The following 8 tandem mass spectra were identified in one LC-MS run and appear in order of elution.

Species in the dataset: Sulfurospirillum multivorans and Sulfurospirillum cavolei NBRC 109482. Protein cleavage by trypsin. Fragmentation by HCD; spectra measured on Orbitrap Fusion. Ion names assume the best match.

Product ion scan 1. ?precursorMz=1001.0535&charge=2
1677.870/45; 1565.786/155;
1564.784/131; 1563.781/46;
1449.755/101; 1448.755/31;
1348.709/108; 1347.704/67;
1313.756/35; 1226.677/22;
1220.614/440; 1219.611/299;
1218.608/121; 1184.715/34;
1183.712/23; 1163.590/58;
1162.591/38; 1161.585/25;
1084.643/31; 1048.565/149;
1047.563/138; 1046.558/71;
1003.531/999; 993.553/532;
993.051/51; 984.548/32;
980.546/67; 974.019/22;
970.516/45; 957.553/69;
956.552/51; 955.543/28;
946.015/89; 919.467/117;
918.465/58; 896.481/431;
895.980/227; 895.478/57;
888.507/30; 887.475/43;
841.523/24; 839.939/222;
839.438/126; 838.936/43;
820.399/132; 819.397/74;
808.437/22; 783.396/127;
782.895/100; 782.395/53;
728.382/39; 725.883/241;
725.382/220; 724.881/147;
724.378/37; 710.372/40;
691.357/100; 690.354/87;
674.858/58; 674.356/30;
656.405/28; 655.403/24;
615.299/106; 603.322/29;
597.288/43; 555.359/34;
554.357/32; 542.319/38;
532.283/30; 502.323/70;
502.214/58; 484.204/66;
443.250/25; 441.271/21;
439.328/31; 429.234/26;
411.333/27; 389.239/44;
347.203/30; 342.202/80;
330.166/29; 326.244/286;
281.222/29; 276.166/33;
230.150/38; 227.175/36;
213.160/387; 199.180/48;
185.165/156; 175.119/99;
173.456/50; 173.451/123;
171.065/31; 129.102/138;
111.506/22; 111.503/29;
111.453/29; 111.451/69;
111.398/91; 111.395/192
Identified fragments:
mz,ion
175.119,y1
185.165,a2
213.160,b2
276.166,y2
326.244,b3
347.203,y3
411.333,a4
439.328,b4
532.283,y5
542.319,b10^2
554.357,b5
603.322,y6
655.403,b6
690.354,y7
724.378,y14^2
819.397,y8
918.465,y9
955.543,b9
1046.558,y10
1161.585,y11
1218.608,y12
Leading candidate: LVLIDTKGDKVESANAATR
Confidence in the match: almost certain

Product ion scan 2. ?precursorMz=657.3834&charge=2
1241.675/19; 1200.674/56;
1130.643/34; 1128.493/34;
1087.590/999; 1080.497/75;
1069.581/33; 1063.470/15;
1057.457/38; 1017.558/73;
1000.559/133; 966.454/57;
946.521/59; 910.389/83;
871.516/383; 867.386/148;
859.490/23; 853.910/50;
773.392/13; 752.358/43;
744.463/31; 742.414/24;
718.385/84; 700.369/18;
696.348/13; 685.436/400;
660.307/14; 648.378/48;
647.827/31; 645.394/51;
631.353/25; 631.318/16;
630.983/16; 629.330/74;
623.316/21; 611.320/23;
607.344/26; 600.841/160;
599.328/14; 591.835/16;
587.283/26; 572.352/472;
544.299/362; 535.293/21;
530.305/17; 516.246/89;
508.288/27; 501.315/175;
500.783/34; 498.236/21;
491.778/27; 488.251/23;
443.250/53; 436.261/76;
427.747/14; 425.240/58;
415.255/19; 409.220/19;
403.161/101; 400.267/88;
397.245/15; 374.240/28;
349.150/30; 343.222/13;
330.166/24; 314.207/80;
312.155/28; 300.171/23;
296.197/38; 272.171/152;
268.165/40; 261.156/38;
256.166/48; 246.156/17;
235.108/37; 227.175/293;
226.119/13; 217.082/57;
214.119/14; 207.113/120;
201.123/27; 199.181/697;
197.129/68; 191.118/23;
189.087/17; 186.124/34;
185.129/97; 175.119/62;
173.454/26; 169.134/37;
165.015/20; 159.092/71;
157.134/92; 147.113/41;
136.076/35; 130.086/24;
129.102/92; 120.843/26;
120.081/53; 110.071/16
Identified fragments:
mz,ion
157.134,int LA-CO
159.092,Imm-W
175.119,y1
185.129,int LA
189.087,int SE-CO
199.181,a2
201.123,int IS
217.082,int SE
227.175,b2
272.171,y2
296.197,b3-H2O
300.171,int WL
312.155,int ISE-H2O
314.207,b3
330.166,int ISE
343.222,y6^2
400.267,y3
403.161,int SEW
415.255,a4
425.240,b4-H2O
427.747,y7-NH3^2
436.261,y7^2
443.250,b4
491.778,y8-H2O^2
500.783,y8^2
501.315,y4
516.246,int ISEW
535.293,y9-H2O^2
544.299,y9^2
572.352,y5
591.835,y10-H2O^2
600.841,y10^2
611.320,b5-H2O
629.330,b5
648.378,parent-H2O^2
685.436,y6
742.414,b6
871.516,y7
1000.559,y8
1069.581,y9-H2O
1087.590,y9
1200.674,y10
Leading candidate: IISEWLATKPR
Confidence in the match: almost certain
Apparently also in the isolation window: SFNVDEDVYAR, charge 2, m/z 657.80; its peaks: b2 235.108, y2 246.156, b3 349.150, y3 409.220, y4 508.288, y5 623.316, y6 752.358, y7 867.386, y8 966.454, y9 1080.497

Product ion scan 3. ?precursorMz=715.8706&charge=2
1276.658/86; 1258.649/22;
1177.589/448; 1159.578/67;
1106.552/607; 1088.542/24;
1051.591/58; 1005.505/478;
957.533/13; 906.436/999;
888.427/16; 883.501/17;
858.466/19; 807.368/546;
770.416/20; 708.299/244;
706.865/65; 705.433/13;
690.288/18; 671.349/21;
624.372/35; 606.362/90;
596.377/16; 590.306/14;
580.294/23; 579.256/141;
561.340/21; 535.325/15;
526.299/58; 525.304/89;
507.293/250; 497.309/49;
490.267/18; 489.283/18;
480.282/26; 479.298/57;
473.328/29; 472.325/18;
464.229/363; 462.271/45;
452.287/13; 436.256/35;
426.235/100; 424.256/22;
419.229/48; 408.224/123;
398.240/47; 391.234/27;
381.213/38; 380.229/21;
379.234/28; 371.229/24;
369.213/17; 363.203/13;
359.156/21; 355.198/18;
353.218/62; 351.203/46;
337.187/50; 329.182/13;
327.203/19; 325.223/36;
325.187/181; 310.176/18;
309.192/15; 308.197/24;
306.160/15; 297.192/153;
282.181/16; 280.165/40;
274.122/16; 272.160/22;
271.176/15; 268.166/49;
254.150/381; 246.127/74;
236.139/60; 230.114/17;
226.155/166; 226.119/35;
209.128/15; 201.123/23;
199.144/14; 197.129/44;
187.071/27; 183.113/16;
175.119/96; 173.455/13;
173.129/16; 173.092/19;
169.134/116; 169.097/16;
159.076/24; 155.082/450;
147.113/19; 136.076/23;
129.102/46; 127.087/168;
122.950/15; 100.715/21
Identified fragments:
mz,ion
127.087,a2
155.082,b2
159.076,int GT
169.134,int PV-CO
173.092,int AT
173.129,int TV-CO
175.119,y1
183.113,int TV-H2O
197.129,int PV
199.144,int VV
201.123,int TV
226.155,a3
236.139,b3-H2O
254.150,b3
268.166,int PVA
272.160,int VAT
297.192,a4
306.160,y2
325.187,b4
369.213,int PVAT
371.229,int VATV
398.240,a5
408.224,b5-H2O
426.235,b5
464.229,y4
497.309,a6
507.293,b6-H2O
525.304,b6
579.256,y5
580.294,y11-H2O^2
596.377,a7
606.362,b7-H2O
624.372,b7
690.288,y6-H2O
705.433,b8-H2O
706.865,parent-H2O^2
708.299,y6
807.368,y7
888.427,y8-H2O
906.436,y8
1005.505,y9
1088.542,y10-H2O
1106.552,y10
1159.578,y11-H2O
1177.589,y11
1258.649,y12-H2O
1276.658,y12
Leading candidate: GPVATVVVEDGTMR
Confidence in the match: almost certain

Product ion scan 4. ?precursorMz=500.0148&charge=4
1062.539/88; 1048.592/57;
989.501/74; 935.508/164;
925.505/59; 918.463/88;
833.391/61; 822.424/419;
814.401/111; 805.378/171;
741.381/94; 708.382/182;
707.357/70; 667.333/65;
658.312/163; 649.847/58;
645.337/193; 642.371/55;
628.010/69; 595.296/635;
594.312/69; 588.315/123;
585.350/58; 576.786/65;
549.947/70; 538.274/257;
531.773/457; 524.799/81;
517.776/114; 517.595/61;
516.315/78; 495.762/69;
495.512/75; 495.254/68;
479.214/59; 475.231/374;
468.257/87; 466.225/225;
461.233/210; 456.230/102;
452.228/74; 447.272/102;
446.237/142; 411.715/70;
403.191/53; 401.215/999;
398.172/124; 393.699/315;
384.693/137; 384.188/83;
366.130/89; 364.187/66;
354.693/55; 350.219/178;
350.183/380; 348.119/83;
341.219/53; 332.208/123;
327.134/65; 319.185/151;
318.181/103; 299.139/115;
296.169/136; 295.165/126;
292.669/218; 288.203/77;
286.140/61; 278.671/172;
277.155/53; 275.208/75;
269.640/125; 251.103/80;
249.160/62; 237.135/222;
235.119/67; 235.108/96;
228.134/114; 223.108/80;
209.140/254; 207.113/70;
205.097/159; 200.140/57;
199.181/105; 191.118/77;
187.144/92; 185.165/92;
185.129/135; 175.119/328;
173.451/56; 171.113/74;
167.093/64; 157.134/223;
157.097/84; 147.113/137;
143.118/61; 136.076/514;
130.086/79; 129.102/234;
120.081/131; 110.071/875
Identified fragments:
mz,ion
110.071,Imm-H
136.076,Imm-Y
143.118,int LG-CO
171.113,int LG
175.119,y1
200.140,int IN-CO
209.140,a2
223.108,int SY-CO
228.134,int IN
235.119,int PH
237.135,b2
249.160,int YL-CO
251.103,int SY
269.640,y4^2
277.155,int YL
292.669,b5^2
332.208,b3-H2O
341.219,int LIN
348.119,int DSY-H2O
350.183,b6^2
350.219,b3
354.693,y6^2
364.187,int SYL
366.130,int DSY
384.188,y3-NH3
384.693,b7-H2O^2
393.699,b7^2
401.215,y3
411.715,y7^2
447.272,b4
466.225,b8-H2O^2
468.257,y8^2
475.231,b8^2
479.214,int DSYL
495.512,parent-H2O^4
495.762,parent-NH3^4
517.595,y13^3
524.799,y9^2
531.773,b9^2
538.274,y4
549.947,y14^3
588.315,b10^2
595.296,y5
645.337,b11^2
649.847,y11^2
707.357,y12^2
708.382,y6
822.424,y7
935.508,y8
1048.592,y9
1062.539,b9
Leading candidate: HVLPHDSYLINLGHPER
Confidence in the match: almost certain

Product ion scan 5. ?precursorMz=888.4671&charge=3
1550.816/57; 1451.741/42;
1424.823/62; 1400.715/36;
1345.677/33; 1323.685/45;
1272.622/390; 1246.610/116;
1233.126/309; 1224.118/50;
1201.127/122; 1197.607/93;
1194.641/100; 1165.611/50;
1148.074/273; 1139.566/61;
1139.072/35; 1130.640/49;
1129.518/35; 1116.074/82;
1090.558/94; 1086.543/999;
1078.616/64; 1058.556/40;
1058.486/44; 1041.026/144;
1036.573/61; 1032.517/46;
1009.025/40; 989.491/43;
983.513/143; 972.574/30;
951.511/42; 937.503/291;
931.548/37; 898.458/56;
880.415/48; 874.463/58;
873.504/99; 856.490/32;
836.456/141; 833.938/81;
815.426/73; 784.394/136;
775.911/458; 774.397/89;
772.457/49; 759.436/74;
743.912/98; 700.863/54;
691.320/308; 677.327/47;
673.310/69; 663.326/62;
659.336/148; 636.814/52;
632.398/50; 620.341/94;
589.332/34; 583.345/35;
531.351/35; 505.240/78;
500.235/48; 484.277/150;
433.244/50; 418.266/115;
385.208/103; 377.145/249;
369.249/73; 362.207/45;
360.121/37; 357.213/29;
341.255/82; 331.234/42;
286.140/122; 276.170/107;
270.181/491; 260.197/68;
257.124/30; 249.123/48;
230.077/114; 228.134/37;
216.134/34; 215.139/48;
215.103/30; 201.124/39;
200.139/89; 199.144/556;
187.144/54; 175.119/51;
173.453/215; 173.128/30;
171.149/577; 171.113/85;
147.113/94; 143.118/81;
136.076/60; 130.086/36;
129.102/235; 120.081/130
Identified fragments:
mz,ion
129.102,y1-H2O
130.086,y1-NH3
147.113,y1
171.149,a2
199.144,b2
201.124,y4-NH3^2
260.197,y2
270.181,b3
286.140,int AVD
331.234,y3
341.255,a4
369.249,b4
385.208,int VAVD
418.266,y4
484.277,b5
531.351,y5
583.345,b6
632.398,y6
772.457,y8-CH4SO
833.938,y16^2
836.456,y8
873.504,y9-CH4SO
898.458,y17^2
937.503,y9
951.511,y19-CH4SO^2
972.574,y10-CH4SO
983.513,y19^2
1009.025,y20-CH4SO^2
1032.517,y20-NH3^2
1036.573,y10
1041.026,y20^2
1058.556,y21-CH4SO^2
1090.558,y21^2
1116.074,y22-CH4SO^2
1130.640,y12-CH4SO
1139.072,y22-H2O^2
1139.566,y22-NH3^2
1148.074,y22^2
1165.611,y23-CH4SO^2
1194.641,y12
1197.607,y23^2
1201.127,y24-CH4SO^2
1224.118,y24-H2O^2
1233.126,y24^2
1323.685,y13
1451.741,y14
Leading candidate: VVAVDVDGLESKQEGTVTGM[Oxidation]TLSALK
Confidence in the match: almost certain
Apparently also in the isolation window: NDFKWPDDAVTEIAR, charge 2, m/z 888.93; its peaks: y1 175.119, b2 230.077, b3 377.145, b4 505.240, y5 589.332, b5 691.320, y7 759.436, y8 874.463, y9 989.491, y10 1086.543, y11 1272.622, y12 1400.715

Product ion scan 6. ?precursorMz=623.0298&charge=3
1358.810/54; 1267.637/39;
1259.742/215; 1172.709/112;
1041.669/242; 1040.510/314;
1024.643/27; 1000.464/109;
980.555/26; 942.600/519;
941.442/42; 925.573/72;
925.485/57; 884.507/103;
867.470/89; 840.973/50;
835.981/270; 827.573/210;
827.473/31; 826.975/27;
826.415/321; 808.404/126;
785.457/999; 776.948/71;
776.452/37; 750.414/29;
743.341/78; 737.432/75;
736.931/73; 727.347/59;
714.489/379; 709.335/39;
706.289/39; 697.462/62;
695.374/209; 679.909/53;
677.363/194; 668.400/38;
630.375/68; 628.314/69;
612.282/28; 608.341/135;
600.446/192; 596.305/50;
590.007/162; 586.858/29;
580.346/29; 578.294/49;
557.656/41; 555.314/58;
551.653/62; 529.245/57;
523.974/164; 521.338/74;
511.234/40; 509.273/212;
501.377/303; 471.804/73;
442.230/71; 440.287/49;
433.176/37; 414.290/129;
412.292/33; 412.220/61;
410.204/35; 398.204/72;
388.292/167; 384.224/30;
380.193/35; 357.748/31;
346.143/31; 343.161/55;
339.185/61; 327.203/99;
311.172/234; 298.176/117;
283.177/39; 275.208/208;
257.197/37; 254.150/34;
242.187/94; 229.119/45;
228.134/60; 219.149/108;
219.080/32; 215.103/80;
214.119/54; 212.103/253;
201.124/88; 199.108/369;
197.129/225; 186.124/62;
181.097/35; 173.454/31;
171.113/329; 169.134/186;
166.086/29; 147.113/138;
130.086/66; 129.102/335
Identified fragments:
mz,ion
129.102,y1-H2O
130.086,y1-NH3
147.113,y1
169.134,a2
171.113,int PT-CO
181.097,int PT-H2O
186.124,int NV-CO
197.129,b2
199.108,int PT
201.124,int DL-CO
212.103,int PN
214.119,int NV
215.103,int VD
219.080,int SM
228.134,int LN
229.119,int DL
242.187,int LK
257.197,y2-H2O
275.208,y2
298.176,b3
311.172,int PNV
327.203,int LNV
343.161,int DLN
346.143,int MVD
357.748,y6^2
388.292,y3
398.204,int PNVS
410.204,int PTPN
412.220,int TPNV
414.290,y7^2
433.176,int SMVD
440.287,int LNVL
442.230,int VDLN
471.804,y8^2
501.377,y4
509.273,b5
521.338,y9^2
523.974,y14^3
529.245,int PNVSM
557.656,y15^3
580.346,a6
586.858,y10^2
590.007,y16^3
596.305,int PTPNVS
600.446,y5
608.341,b6
628.314,int PNVSMV
630.375,y11^2
677.363,b7-H2O
679.909,y12^2
695.374,b7
697.462,y6-NH3
714.489,y6
736.931,y13^2
737.432,y13^2 M+1
776.452,y14-H2O^2
776.948,y14-NH3^2
785.457,y14^2
808.404,b8-H2O
826.415,b8
826.975,y15-H2O^2
827.473,y15-NH3^2
827.573,y7
835.981,y15^2
884.507,y16^2
925.485,b9
925.573,y8-NH3
942.600,y8
1024.643,y9-NH3
1040.510,b10
1041.669,y9
1172.709,y10
1259.742,y11
1267.637,b12
1358.810,y12
Leading candidate: VPTPNVSMVDLNVLLKK
Confidence in the match: almost certain

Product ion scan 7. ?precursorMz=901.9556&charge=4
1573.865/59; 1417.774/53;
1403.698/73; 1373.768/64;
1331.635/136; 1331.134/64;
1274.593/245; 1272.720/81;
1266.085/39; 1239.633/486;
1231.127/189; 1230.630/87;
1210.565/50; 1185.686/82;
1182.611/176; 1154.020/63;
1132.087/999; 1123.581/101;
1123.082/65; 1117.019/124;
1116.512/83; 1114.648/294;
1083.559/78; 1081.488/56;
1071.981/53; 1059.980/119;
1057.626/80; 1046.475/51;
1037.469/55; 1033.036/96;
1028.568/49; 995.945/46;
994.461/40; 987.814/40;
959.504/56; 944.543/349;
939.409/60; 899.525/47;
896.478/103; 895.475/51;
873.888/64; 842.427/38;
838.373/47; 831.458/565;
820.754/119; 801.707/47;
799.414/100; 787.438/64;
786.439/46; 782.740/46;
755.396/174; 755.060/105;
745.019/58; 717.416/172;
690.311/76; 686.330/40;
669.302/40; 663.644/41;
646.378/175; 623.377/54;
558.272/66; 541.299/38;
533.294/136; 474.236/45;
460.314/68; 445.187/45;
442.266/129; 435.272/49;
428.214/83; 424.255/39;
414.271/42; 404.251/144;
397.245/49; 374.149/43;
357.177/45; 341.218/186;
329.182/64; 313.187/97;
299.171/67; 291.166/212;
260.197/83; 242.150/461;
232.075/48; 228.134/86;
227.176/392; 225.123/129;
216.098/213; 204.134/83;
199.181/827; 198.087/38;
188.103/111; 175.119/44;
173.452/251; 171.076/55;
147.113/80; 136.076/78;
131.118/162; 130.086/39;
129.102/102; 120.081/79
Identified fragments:
mz,ion
129.102,y1-H2O
130.086,y1-NH3
147.113,y1
198.087,int SAG-H2O
204.134,y2
216.098,int SAG
225.123,b2-NH3
242.150,b2
291.166,y3
299.171,int INA
313.187,b3
329.182,int SAGL
341.218,int LIN
374.149,int C[Carbamidomethyl]VN
404.251,y4
424.255,int VNIP
428.214,int NALE
445.187,int AC[Carbamidomethyl]VN
533.294,y5
646.378,y6
669.302,b6-NH3
686.330,b6
717.416,y7
799.414,b7
831.458,y8
944.543,y9
994.461,b18^2
1057.626,y10
1059.980,b19^2
1114.648,y11
1185.686,y12
1210.565,b22^2
1266.085,b24-NH3^2
1272.720,y13
1274.593,b24^2
1331.134,b25^2
1331.635,b25^2 M+1
1373.768,y14
1403.698,y27^2
Leading candidate: LQAC[Carbamidomethyl]VNIPVMHDDQHGTAMITSAGLINALEISGK
Confidence in the match: almost certain

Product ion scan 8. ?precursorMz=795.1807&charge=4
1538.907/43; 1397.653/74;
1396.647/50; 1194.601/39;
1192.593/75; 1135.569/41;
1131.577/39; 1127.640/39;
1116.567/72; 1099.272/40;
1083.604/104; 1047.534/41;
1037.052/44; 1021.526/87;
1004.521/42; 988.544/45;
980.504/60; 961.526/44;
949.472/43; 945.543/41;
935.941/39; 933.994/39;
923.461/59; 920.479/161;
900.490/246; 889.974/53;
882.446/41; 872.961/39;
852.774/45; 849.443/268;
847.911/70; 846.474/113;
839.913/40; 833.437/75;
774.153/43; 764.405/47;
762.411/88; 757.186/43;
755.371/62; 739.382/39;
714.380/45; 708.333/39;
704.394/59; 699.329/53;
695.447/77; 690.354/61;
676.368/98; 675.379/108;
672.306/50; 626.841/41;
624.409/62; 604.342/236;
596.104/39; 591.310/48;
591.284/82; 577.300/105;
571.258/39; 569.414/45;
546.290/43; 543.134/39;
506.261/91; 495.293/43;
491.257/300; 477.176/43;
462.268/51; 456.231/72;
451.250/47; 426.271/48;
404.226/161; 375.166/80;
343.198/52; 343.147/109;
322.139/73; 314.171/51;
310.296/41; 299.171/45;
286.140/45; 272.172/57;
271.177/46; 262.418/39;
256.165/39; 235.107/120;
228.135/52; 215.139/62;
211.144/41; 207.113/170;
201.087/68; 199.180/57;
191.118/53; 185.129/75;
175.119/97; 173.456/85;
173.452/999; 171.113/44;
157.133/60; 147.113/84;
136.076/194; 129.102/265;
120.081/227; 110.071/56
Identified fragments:
mz,ion
136.076,Imm-Y
175.119,y1
207.113,a2
228.135,int AVG
235.107,b2
256.165,int ALA
299.171,int ALGG
322.139,b3
343.198,int SALA
375.166,b4-H2O
404.226,y4
491.257,y5
506.261,b5
577.300,b6
604.342,y6
675.379,y7
676.368,b7
755.371,y16^2
762.411,y8
846.474,b9
847.911,y19^2
849.443,y9
920.479,y10
945.543,b10
1021.526,y11
1135.569,y12
1192.593,y13
1396.647,y15
1397.653,y15 M+1
Leading candidate: AYSALAVGIVLGLAALGGAIGM[Oxidation]GNTASSAISGTAR
Confidence in the match: almost certain